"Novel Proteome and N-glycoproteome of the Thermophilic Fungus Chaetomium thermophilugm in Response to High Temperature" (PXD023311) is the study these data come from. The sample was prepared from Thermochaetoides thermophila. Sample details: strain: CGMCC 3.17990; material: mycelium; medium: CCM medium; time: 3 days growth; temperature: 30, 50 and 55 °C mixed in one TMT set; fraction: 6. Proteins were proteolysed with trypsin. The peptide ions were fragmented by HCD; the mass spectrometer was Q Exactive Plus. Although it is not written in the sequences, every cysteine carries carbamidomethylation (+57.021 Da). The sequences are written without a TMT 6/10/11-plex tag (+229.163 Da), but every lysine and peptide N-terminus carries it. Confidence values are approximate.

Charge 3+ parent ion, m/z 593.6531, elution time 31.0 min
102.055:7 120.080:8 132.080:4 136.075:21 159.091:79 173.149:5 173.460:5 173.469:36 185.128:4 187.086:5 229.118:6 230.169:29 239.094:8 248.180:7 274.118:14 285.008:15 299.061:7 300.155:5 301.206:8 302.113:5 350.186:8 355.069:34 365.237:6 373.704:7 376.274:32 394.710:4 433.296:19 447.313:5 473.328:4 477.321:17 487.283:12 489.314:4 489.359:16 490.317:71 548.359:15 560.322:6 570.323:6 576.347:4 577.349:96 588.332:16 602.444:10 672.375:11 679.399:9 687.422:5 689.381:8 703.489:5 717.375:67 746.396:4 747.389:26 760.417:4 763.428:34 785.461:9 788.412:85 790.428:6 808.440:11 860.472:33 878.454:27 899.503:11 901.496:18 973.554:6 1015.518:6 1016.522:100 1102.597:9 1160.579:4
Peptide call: unassigned
Measured neutral mass: 1777.937 Da